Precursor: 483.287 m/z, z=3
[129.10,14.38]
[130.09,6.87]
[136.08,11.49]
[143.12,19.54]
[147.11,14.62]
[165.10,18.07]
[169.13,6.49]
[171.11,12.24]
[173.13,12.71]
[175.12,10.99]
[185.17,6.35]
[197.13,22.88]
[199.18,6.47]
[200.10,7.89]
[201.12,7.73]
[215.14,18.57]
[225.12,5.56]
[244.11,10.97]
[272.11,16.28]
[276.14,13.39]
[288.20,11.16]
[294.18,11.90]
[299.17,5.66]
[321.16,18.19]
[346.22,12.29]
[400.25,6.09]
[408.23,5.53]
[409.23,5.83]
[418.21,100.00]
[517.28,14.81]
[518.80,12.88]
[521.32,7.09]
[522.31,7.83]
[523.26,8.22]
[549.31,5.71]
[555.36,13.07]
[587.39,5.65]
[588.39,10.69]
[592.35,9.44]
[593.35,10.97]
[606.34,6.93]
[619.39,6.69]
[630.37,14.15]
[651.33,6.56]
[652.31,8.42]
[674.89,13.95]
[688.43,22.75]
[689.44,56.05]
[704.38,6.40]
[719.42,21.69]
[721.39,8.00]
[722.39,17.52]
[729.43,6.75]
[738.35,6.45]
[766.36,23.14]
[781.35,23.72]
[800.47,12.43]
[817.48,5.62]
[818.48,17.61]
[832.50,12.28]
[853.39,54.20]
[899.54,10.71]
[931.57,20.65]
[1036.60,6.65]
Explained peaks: [(147.11, "y1"), (321.16, "y2"), (418.21, "y3"), (517.28, "y4"), (630.37, "y5"), (729.43, "y6"), (899.54, "y8"), (1036.60, "y9"), (518.80, "y9 2+"), (674.89, "y12 2+"), (171.11, "b2"), (299.17, "b3"), (549.31, "b5"), (606.34, "b6"), (719.42, "b7"), (818.48, "b8"), (931.57, "b9"), (129.10, "y1-H2O"), (130.09, "y1-NH3"), (143.12, "a2")]
Peptide call: VAQIHGIVLVPC(+71.04)K
Confidence: 0.90
Modifications: propionamide on C12
Chemical formula: C66H114N18O16S
Matched intensity: 38%
Backbone bonds with an ion: 12 of 12
From protein: Ankyrin repeat domain-containing protein 27 (ANKRD27, Q96NW4)
Protein positions: 28-40
Residues the ladder does not order: none

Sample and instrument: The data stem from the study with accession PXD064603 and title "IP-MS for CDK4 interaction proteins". The sample derives from Homo sapiens. The protease here was trypsin. The peptide ions were fragmented by HCD; the mass spectrometer was Orbitrap Fusion Lumos.